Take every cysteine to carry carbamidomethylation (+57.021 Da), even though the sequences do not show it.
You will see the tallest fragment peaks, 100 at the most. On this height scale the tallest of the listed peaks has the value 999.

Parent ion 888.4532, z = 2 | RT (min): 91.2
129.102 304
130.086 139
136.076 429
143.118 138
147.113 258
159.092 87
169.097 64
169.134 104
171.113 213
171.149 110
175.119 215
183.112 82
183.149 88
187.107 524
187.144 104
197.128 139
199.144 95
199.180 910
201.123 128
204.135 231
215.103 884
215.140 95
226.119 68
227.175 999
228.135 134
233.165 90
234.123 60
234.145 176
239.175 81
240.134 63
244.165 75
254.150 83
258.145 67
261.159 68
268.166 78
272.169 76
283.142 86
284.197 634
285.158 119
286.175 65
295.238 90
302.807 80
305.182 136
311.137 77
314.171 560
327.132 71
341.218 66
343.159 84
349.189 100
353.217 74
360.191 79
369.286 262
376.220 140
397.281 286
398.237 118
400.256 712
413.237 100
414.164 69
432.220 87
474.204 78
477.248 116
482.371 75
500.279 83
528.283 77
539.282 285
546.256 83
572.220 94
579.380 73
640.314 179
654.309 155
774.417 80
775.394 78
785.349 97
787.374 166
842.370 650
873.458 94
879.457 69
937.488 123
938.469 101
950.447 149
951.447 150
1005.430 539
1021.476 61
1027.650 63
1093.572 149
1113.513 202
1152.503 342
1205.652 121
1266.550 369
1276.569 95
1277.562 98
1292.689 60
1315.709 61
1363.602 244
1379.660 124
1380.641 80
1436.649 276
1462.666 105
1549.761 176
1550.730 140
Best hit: ILLGLNFYGMDYAASK
Match confidence: 0.99
Alternative assignments: nothing close
Modified residues: none
Formula: C83H126N18O23S
Mass error: -2.6 ppm
Matched intensity: 43%
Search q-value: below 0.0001
Species: Mus musculus
Observed mass: 1774.892 Da
Order not shown by the fragments: none
Annotation: 129.102 is y1-H2O | 130.086 is y1-NH3 | 136.076 is imm(Y) | 147.113 is y1 | 199.180 is a2 | 227.175 is b2 | 234.145 is y2 | 284.197 is int(LLG) | 285.158 is int(GLN) | 305.182 is y3 | 369.286 is a4 | 376.220 is y4 | 397.281 is b4 | 398.237 is int(LGLN) | 539.282 is y5 | 654.309 is y6 | 785.349 is y7 | 842.370 is y8 | 879.457 is precursor-H2O++ | 1005.430 is y9 | 1152.503 is y10 | 1266.550 is y11 | 1436.649 is y13
Probable co-eluting peptide: DVVVSYYYFYQMAK/2 at m/z 888.42, with 215.103 is b2 | 314.171 is b3 | 349.189 is y3 | 413.237 is b4 | 477.248 is y4 | 640.314 is y5 | 950.447 is y7 | 1113.513 is y8 | 1276.569 is y9 | 1363.602 is y10 | 1462.666 is y11

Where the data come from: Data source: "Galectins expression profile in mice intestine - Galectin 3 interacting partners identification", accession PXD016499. The material is from Mus musculus. Conditions of this sample: strain: C57BL/6; material: jejunum enterocytes. The protease used was trypsin. Fragmentation: HCD.